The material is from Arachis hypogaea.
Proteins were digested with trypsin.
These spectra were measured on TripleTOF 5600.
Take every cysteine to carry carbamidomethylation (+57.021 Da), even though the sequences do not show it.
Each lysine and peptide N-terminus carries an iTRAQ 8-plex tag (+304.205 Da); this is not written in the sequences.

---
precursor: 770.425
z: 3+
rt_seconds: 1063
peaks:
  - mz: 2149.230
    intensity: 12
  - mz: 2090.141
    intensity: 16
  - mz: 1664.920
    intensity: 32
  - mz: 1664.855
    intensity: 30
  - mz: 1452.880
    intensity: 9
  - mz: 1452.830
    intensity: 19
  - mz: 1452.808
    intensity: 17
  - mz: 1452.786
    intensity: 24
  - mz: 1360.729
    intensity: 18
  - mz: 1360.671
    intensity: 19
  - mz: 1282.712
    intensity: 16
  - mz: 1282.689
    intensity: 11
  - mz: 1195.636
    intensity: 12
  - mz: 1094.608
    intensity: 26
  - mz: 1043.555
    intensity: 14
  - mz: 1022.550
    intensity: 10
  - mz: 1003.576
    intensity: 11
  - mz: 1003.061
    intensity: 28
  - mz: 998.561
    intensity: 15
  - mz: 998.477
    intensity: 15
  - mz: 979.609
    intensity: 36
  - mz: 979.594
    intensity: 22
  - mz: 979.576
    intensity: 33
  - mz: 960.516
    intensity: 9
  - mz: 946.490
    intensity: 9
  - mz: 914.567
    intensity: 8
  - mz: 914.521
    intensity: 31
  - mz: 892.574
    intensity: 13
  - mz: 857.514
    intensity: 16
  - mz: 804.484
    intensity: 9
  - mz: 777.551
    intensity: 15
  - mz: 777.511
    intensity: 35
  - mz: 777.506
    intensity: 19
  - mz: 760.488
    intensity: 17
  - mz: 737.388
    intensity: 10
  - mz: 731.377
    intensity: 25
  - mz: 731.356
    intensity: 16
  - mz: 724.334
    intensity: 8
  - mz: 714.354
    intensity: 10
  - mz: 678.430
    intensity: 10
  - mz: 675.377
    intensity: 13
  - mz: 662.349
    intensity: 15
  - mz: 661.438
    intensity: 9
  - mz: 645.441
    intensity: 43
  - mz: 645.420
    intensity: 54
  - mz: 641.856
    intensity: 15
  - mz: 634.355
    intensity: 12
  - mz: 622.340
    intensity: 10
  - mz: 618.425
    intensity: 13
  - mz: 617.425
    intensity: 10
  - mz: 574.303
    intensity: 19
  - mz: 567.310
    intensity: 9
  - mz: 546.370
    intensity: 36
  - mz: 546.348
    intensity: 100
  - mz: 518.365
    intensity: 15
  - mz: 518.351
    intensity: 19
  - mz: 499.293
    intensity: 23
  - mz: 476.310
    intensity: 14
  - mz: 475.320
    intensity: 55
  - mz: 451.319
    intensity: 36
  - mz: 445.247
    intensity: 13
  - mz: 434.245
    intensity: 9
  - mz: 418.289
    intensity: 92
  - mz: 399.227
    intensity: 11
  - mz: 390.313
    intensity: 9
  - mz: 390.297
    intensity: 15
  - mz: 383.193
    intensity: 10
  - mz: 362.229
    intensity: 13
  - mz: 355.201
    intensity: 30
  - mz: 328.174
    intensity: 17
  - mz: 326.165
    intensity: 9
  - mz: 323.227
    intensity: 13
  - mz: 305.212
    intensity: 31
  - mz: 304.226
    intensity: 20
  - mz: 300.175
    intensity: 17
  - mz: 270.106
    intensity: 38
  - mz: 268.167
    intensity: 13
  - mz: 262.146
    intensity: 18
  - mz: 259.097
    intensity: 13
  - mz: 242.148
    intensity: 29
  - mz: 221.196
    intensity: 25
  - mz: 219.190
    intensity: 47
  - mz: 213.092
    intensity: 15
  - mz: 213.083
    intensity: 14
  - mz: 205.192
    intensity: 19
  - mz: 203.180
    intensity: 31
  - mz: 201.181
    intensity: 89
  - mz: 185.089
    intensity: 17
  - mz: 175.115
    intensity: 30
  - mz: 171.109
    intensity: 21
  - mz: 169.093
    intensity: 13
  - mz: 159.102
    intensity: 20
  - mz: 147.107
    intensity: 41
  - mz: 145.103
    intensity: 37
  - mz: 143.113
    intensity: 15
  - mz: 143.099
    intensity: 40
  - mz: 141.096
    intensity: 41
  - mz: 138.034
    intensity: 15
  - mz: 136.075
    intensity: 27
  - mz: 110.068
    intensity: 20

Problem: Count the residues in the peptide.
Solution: Length: 17 residues.

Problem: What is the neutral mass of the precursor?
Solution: The m/z less the proton mass (1.00728), all multiplied by 3, is 2308.253 Da.

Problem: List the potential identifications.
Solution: IGAVPN(+0.98)GLSTDSDVAKR, fairly confident, 95%

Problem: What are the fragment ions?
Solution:
* 175.115 = y1
* 270.106 = int. PN(+0.98)G
* 305.212 = whole tag
* 383.193 = int. AVPN(+0.98)
* 390.297 = a1
* 418.289 = b1
* 475.320 = b2
* 518.365 = a3
* 546.348 = b3
* 617.425 = a4
* 641.856 = y9^2
* 645.420 = b4
* 661.438 = y3-17
* 760.488 = y4-17
* 777.511 = y4
* 857.514 = b6
* 914.521 = b7
* 946.490 = y16^2
* 979.576 = y6
* 1094.608 = y7
* 1195.636 = y8
* 1282.689 = y9
* 1452.786 = y11
* 1664.855 = y13

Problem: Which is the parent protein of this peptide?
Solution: Endoplasmin homolog (Ahy_A07g034704, A0A445CCH7), residues 47 to 63; it is shared, with other genes numbering 1.

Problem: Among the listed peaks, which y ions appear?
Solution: y1, y4, y6, y7, y8, y9, y11, y13 and y16.

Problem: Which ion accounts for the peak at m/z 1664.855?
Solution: For m/z 1664.855, the assignment is y13: the last 13 residues (PNGLSTDSDVAKR), charge 1+.

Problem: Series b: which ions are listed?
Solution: b1, b2, b3, b4, b6 and b7.